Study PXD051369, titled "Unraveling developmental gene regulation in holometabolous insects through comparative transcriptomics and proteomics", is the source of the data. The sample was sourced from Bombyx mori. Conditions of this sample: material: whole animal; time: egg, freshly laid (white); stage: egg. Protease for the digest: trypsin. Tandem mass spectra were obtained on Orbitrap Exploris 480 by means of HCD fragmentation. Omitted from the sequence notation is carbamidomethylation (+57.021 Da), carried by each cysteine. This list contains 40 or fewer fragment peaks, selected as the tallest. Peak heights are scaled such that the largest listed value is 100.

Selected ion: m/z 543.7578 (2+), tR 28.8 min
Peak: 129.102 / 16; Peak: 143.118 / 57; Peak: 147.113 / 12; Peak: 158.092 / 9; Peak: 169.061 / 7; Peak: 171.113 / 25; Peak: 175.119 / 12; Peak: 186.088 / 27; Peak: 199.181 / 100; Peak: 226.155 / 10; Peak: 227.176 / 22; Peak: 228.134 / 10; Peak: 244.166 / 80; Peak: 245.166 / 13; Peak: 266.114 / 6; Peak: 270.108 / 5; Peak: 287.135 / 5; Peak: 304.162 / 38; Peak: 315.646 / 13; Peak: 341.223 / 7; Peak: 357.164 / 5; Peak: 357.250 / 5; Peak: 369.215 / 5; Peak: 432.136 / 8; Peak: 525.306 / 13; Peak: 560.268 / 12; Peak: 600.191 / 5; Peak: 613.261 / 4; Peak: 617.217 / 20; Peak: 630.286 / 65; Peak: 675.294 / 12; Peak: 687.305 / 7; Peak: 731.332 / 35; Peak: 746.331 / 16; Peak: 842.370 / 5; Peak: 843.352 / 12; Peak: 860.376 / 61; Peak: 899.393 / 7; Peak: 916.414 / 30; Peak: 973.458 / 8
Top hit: GLGQTPNDER
Match confidence: 90%
PTMs: none
Precursor mass error: -8.4 ppm
Intensity explained: 40%
Source protein: Protein SEC13 homolog (101741617, A0A8R2ANM5)
Residues: 301-310
Taxon: Bombyx mori
Measured neutral mass: 1085.501 Da
Order not shown by the fragments: G1-L2, P6-D8
Labelled peaks: {"175.12": "y1", "304.16": "y2", "630.29": "y5", "315.65": "y5^2+", "731.33": "y6", "916.41": "y8", "171.11": "b2", "228.13": "b3", "158.09": "y1-NH3", "287.14": "y2-NH3", "613.26": "y5-NH3", "357.16": "y6-H2O^2+", "842.37": "y7-NH3", "899.39": "y8-NH3", "143.12": "a2"}
Likely co-fragmented peptide: IINADSNDPK/2 at m/z 543.78, with y1 147.11, b2 227.18, y2 244.17, y5 560.27, y6 675.29, y7 746.33, y8 860.38, y9 973.46